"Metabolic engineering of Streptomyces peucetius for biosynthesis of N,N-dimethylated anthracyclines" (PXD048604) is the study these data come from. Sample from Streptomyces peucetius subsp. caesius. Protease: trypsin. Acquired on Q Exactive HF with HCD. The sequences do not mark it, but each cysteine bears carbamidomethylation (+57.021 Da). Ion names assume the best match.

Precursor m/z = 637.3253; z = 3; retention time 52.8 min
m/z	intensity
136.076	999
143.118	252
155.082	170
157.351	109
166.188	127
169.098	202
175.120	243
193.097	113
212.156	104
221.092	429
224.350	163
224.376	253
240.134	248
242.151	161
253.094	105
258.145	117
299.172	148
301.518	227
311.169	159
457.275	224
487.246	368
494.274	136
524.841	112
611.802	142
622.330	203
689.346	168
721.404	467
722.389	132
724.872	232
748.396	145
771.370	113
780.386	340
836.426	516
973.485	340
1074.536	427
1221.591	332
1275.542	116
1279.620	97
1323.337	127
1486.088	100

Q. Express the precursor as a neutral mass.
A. 1908.954 Da; that is (m/z − 1.00728) times 3.

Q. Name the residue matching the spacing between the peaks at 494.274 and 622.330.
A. A residue mass of 128.059, that of glutamine (Q), matches the observed gap of 128.056.

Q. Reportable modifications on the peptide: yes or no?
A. No, none to report.

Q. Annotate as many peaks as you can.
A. 175.120 = y1 +R | 494.274 = y4 +TAF | 622.330 = y5 +Q | 721.404 = y6 +V | 973.485 = y8 +HD | 487.246 = y8++ | 1221.591 = y10 +FT | 689.346 = y12++ +GV | 724.872 = y13++ +A | 221.092 = b2 +YG | 836.426 = b8 | 1074.536 = b10 +TH | 780.386 = y14-NH3++ | 193.097 = a2 | 242.151 = internal LQ | 253.094 = internal HD | 299.172 = internal GLQ | 136.076 = imm(Y)

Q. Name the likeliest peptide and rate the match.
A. YGLQAGVFTHDVQTAFR - almost certain, 99%